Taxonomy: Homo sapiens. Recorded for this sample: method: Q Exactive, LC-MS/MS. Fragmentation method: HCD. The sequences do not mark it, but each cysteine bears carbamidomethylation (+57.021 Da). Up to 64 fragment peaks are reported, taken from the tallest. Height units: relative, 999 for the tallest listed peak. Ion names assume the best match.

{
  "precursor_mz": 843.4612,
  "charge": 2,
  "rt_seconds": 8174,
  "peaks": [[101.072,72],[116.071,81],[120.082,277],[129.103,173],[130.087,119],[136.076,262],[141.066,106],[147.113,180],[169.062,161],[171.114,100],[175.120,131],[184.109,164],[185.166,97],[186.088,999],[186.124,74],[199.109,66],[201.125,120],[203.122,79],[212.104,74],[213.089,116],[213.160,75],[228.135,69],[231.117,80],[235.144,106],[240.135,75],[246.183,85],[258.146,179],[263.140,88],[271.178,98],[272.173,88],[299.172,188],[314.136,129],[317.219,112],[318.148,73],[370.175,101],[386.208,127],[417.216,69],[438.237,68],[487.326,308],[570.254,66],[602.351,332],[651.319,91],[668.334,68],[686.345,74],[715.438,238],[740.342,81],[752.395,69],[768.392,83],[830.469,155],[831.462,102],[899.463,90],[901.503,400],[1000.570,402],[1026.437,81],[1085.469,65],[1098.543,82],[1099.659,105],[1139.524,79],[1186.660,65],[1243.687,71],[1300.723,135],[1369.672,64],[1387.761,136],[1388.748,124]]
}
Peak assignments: 147.113 = y1, 246.183 = y2, 317.219 = y3, 487.326 = y5, 602.351 = y6, 715.438 = y7, 830.469 = y8, 901.503 = y9, 1000.570 = y10, 1186.660 = y12, 1243.687 = y13, 1300.723 = y14, 1387.761 = y15, 186.088 = b2, 299.172 = b3, 386.208 = b4, 686.345 = b8, 1369.672 = b15, 129.103 = y1-H2O, 130.087 = y1-NH3, 169.062 = b2-NH3, 570.254 = b7-NH3, 668.334 = b8-H2O, 768.392 = b9-NH3, 271.178 = a3, 171.114 = int(VA), 201.125 = int(IS), 228.135 = int(NI), 240.135 = int(ISG-H2O), 258.146 = int(ISG)
Match: ANISGGSVVADLN[+0.9840]GLAVK, probability 99%
Modifications: deamidation on N13 | Molecular formula: C72H124N20O26 | Protein match: Aldehyde oxidase (AOX1, Q06278) | Residues the ladder does not order: A1-N2, S7-V8, G14-L15